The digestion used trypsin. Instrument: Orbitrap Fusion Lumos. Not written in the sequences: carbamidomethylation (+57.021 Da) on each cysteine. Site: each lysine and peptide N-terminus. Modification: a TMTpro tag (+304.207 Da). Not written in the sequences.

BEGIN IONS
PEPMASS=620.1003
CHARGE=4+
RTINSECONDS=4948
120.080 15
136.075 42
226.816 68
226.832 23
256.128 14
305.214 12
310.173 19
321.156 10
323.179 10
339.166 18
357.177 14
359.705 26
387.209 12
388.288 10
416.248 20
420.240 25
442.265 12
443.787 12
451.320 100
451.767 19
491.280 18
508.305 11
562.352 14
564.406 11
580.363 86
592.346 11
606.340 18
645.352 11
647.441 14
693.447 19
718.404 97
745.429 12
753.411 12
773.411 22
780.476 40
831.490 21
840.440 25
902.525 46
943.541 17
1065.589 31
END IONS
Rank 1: GEQVLAYPGTTLYSLEK - 0.99
Modified residues: only the fixed ones | Elemental formula: C101[13C]14H183N21[15N]4O34 | Precursor error: +0.4 ppm | Matched intensity: 58% | Bonds covered: 10 of 16 | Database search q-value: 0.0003 | Precursor neutral mass: 2476.372 Da
Identified fragments: 136.075 = immonium Y, 256.128 = int PGT, 305.214 = whole tag, 339.166 = int EQV-H2O, 357.177 = int EQV, 451.320 = y1, 491.280 = b2, 562.352 = y2-H2O, 580.363 = y2, 693.447 = y3, 718.404 = b4, 780.476 = y4, 831.490 = b5, 902.525 = b6, 943.541 = y5, 1065.589 = b7